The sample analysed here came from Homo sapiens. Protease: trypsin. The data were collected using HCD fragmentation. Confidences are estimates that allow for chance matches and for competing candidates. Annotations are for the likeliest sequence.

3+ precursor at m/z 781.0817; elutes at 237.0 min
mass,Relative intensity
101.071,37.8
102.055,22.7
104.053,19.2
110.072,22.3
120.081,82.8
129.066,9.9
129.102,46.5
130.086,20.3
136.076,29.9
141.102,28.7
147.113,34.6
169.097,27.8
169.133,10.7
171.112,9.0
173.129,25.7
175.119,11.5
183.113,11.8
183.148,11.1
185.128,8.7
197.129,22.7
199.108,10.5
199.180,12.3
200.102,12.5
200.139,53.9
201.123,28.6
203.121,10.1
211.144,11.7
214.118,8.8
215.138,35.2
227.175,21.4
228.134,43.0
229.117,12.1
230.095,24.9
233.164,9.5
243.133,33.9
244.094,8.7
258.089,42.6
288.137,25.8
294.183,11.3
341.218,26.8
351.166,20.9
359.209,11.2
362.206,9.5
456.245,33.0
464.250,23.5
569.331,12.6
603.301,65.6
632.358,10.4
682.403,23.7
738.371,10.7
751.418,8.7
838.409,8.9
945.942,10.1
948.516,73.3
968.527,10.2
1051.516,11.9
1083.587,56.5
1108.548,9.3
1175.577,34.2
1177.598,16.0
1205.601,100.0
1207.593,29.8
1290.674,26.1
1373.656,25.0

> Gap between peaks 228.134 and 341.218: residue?
Between the peaks lies a gap of 113.084, matching leucine or isoleucine (L/I), for which the residue mass is 113.084.

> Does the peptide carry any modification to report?
Yes, list carbamidomethylation on C13.

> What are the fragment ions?
m/z 1205.601: y(10)
m/z 948.516: y(8)
m/z 603.301: y(10)++
m/z 200.139: a(2)
m/z 129.102: y(1)-H2O
m/z 228.134: b(2)
m/z 101.071: imm Q
m/z 147.113: y(1)
m/z 456.245: b(4)
m/z 136.076: imm Y
m/z 341.218: b(3)
m/z 682.403: b(6)
m/z 130.086: y(1)-NH3
m/z 569.331: b(5)
m/z 738.371: y(6)
m/z 968.527: b(9)
m/z 362.206: y(3)
m/z 1108.548: y(9)

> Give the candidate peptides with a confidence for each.
NLLDLLSAQPAPC(cam)PLNYVSQK - 0.99